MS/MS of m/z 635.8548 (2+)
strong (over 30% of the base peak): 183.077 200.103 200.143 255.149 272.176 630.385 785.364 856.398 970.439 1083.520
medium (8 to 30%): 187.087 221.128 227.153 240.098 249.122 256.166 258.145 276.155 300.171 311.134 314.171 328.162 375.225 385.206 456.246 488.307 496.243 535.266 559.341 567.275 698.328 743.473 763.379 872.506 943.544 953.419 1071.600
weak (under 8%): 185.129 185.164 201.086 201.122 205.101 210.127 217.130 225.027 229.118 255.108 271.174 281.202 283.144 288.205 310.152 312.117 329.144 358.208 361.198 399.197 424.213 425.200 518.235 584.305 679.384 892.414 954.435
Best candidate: AQQAELAALVEK
Match confidence: secure, 99%
Modified residues: none; Elemental formula: C55H95N15O19; Monoisotopic mass: 1269.6929 Da; Mass error: +1.7 ppm; Intensity explained: 35%; Backbone bonds with an ion: 9 of 11; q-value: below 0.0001; Organism: Leishmania mexicana; Stretches of unproven order: A1-Q2, E11-K12
Fragment ions: b2-NH3 183.077; b2 200.103; int. LAA 256.166; y2-H2O 258.145; y2 276.155; a3 300.171; b3-H2O 310.152; b3-NH3 311.134; int. AEL 314.171; b3 328.162; int. QAE 329.144; y3 375.225; int. AELA 385.206; b4 399.197; y4 488.307; y5 559.341; y6 630.385; y7 743.473; y8 872.506; y9 943.544; y10 1071.600
Probable second peptide in the scan: WLNASYC[Carbamidomethyl]SLR [z=2] - y2 288.205; y4 535.266; y5 698.328; y6 785.364; y7 856.398; y8 970.439; y9 1083.520

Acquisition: The sample was obtained from Leishmania mexicana MHOM/GT/2001/U1103. Conditions of this sample: strain: MHOM/GT/2001/U1103 Cas9 T7; material: flagellar skeletons (axonemes) of promastigotes; genotype: parental (Cas9 T7); extract: detergent- and salt-insoluble flagellar skeleton fraction. The proteins were cleaved with trypsin. Fragmentation was carried out by HCD, with Q Exactive as the instrument.